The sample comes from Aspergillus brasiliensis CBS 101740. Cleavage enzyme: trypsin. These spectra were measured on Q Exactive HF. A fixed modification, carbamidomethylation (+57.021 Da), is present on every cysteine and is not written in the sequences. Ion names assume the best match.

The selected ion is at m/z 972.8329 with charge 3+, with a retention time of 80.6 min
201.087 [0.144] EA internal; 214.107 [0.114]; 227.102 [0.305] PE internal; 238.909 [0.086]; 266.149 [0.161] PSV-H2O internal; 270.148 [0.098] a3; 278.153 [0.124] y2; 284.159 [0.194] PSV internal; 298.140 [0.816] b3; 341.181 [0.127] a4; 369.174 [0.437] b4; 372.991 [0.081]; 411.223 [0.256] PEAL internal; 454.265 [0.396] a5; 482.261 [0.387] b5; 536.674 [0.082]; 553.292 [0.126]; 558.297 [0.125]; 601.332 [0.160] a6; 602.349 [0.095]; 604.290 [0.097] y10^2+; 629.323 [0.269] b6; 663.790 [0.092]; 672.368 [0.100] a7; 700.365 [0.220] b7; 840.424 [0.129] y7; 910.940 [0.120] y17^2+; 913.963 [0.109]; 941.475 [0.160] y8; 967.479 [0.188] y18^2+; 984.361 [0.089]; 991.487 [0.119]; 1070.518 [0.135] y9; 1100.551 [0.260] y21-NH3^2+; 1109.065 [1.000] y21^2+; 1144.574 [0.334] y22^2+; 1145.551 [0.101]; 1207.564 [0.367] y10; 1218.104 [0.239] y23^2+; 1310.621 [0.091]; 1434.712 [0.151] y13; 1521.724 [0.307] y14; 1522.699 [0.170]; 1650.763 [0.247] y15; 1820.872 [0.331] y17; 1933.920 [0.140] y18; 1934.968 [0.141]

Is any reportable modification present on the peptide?
No.

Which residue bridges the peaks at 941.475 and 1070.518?
Gap: 129.043 | Match: glutamate (E) | Residue mass: 129.043

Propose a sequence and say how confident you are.
APEALFAPSVLGLESGGIHETTFNSIMK [99%]

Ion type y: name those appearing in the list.
y2, y7, y8, y9, y10, y13, y14, y15, y17, y18, y21, y22 and y23.

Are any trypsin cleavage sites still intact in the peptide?
None present.

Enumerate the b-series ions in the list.
b3, b4, b5, b6 and b7.